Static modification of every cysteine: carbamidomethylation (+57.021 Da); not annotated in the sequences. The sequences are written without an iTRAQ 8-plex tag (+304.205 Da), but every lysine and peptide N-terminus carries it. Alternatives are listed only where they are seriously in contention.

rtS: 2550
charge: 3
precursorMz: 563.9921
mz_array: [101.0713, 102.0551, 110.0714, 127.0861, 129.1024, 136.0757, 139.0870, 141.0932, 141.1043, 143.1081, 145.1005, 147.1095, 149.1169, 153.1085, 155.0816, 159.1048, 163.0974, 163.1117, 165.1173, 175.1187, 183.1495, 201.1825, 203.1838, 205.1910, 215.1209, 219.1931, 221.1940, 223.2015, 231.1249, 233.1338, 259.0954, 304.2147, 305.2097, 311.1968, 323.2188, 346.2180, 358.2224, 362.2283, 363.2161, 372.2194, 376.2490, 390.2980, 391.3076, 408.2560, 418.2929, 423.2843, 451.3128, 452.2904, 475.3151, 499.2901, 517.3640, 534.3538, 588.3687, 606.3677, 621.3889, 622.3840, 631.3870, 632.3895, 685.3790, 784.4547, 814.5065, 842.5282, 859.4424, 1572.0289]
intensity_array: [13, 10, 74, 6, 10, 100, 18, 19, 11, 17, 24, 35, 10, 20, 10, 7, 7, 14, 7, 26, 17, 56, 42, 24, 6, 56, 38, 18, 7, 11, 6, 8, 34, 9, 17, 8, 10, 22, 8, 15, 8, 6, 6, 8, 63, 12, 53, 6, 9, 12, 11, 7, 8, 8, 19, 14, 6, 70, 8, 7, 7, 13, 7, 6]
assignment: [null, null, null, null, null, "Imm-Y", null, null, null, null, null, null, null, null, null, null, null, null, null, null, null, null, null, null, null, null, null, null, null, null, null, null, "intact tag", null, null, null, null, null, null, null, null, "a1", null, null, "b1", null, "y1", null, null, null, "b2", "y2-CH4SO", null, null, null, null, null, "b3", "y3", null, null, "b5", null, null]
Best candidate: LVDPLYSM[+15.9949]K [0.98]
Molecular formula: C63[13C]14H128N16[15N]2O21S | Error: -5.2 ppm | Share of listed intensity explained: 30% | Bond coverage: 6 of 8 | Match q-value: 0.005

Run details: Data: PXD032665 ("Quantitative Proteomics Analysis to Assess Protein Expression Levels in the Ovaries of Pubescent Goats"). Material from Capra hircus was analysed. Conditions of this sample: strain: Anhui white goat; material: ovary; itraq mix: prepubertal and pubertal ovaries. The digesting enzyme was trypsin. Instrument of acquisition: Q Exactive HF.